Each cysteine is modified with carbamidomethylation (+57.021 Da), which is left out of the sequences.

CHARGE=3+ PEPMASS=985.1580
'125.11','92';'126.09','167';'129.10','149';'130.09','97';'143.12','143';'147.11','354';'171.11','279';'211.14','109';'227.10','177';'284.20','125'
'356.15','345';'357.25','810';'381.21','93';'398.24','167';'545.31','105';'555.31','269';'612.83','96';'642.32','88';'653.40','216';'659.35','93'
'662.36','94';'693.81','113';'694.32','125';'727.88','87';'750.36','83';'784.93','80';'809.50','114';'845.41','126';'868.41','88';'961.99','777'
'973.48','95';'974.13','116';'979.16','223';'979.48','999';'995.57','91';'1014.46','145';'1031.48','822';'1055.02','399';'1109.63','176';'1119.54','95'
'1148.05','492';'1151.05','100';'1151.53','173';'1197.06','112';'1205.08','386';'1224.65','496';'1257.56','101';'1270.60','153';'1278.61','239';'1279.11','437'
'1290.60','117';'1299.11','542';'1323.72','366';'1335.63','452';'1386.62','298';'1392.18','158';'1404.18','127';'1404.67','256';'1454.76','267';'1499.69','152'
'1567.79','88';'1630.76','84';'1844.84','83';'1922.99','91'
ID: [+42.0106]-KLNFNGEGEPEELMVDNWRPAQPLK
Estimated confidence: high, 99%
Other candidates: -
PTMs: acetylation on the N-terminus | Theoretical neutral mass: 2952.4440 Da | Mass error: +2.8 ppm | Backbone bonds with an ion: 19 of 24 | Source protein: Carbonic anhydrase 2 (CA2, P00918) | Location: 227-251 | Measured neutral mass: 2952.452 Da | Order not shown by the fragments: G8-E9, P10-E11, P20-Q22, P23-L24
Ions assigned:
'125.11','92' n/a;'126.09','167' n/a;'129.10','149' y1-H2O;'130.09','97' y1-NH3;'143.12','143' a1;'147.11','354' y1;'171.11','279' b1;'211.14','109' int PL;'227.10','177' int EP;'284.20','125' b2
'356.15','345' int EPE;'357.25','810' y3;'381.21','93' b3-NH3;'398.24','167' b3;'545.31','105' b4;'555.31','269' y9(2+);'612.83','96' y10(2+);'642.32','88' b5-NH3;'653.40','216' y6;'659.35','93' b5
'662.36','94' y11(2+);'693.81','113' b12(2+);'694.32','125' b12(2+)+i;'727.88','87' y12(2+);'750.36','83' b13(2+);'784.93','80' n/a;'809.50','114' y7;'845.41','126' b7;'868.41','88' n/a;'961.99','777' y16(2+)
'973.48','95' n/a;'974.13','116' n/a;'979.16','223' precursor-H2O(3+);'979.48','999' precursor-NH3(3+);'995.57','91' y8;'1014.46','145' b9-NH3;'1031.48','822' b9;'1055.02','399' y18(2+);'1109.63','176' y9;'1119.54','95' y19(2+)
'1148.05','492' y20(2+);'1151.05','100' b19(2+);'1151.53','173' n/a;'1197.06','112' n/a;'1205.08','386' y21(2+);'1224.65','496' y10;'1257.56','101' b11;'1270.60','153' n/a;'1278.61','239' y22(2+);'1279.11','437' y22(2+)+i
'1290.60','117' b22-NH3(2+);'1299.11','542' b22(2+);'1323.72','366' y11;'1335.63','452' y23(2+);'1386.62','298' b12;'1392.18','158' y24(2+);'1404.18','127' b24(2+);'1404.67','256' b24(2+)+i;'1454.76','267' y12;'1499.69','152' b13
'1567.79','88' n/a;'1630.76','84' n/a;'1844.84','83' b16;'1922.99','91' y16

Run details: The sample comes from Homo sapiens. The protease here was trypsin. Fragmented using HCD.